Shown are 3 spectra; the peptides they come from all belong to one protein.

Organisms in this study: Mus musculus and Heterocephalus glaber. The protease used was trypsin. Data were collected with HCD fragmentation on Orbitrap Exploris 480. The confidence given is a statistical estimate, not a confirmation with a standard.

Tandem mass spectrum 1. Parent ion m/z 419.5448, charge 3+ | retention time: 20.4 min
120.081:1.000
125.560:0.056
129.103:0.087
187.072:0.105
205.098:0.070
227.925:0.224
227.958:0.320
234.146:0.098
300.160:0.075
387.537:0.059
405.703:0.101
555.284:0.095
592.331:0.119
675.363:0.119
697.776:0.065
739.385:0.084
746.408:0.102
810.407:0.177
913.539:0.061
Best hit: FGELAM[Oxidation]TKESK [very high, 99%]
Ions assigned: 120.081 immonium F; 129.103 y(1)-H2O; 187.072 int(GE); 205.098 b(2); 234.146 y(2); 405.703 y(7)^2; 555.284 y(10)^2; 592.331 y(5); 746.408 y(7)-CH4SO; 810.407 y(7)

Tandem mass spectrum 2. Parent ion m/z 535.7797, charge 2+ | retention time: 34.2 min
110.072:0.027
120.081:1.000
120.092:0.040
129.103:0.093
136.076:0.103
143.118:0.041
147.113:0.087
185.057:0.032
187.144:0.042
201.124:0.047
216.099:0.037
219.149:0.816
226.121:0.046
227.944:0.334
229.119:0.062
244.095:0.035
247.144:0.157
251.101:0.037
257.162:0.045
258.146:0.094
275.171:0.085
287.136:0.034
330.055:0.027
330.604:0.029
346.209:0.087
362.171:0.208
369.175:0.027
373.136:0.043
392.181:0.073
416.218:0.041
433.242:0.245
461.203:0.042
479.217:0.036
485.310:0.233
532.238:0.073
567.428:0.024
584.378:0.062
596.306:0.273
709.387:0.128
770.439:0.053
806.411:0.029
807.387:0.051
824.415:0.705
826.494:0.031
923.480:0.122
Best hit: FVDLYSAQK [very high, 99%]
Ions assigned: 120.081 immonium F; 129.103 y(1)-H2O; 136.076 immonium Y; 147.113 y(1); 201.124 int(DL-CO); 219.149 a(2); 229.119 int(DL); 247.144 b(2); 251.101 int(YS); 257.162 y(2)-H2O; 258.146 y(2)-NH3; 275.171 y(2); 287.136 int(SAQ); 346.209 y(3); 362.171 b(3); 392.181 int(DLY); 416.218 y(4)-NH3; 433.242 y(4); 479.217 int(DLYS); 596.306 y(5); 709.387 y(6); 806.411 y(7)-H2O; 807.387 y(7)-NH3; 824.415 y(7); 923.480 y(8)

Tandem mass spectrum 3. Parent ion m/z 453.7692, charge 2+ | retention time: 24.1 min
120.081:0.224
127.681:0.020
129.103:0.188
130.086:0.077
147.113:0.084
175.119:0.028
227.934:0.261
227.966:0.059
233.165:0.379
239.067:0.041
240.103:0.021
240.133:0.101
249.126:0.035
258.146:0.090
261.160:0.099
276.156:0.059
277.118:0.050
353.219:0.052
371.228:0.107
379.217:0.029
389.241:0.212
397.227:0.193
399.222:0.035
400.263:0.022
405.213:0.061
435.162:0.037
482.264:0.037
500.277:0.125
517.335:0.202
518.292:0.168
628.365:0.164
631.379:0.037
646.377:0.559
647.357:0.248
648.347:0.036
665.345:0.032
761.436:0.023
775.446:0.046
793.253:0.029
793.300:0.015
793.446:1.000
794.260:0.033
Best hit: IFEKLEK [very high, 99%]
Ions assigned: 120.081 immonium F; 129.103 y(1)-H2O; 130.086 y(1)-NH3; 147.113 y(1); 233.165 a(2); 249.126 int(FE-CO); 258.146 y(2)-H2O; 261.160 b(2); 276.156 y(2); 277.118 int(FE); 371.228 y(3)-H2O; 389.241 y(3); 397.227 y(6)^2; 405.213 int(FEK); 517.335 y(4); 518.292 b(4); 628.365 y(5)-H2O; 631.379 b(5); 646.377 y(5); 793.446 y(6)

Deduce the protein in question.
Trifunctional enzyme subunit alpha, mitochondrial (HADHA, G5CBK7, Heterocephalus glaber).

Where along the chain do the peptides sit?
IFEKLEK (126-132), FGELAMTKESK (327-337), FVDLYSAQK (720-728).

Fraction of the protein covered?
In residues: 27 of 763, or 4%.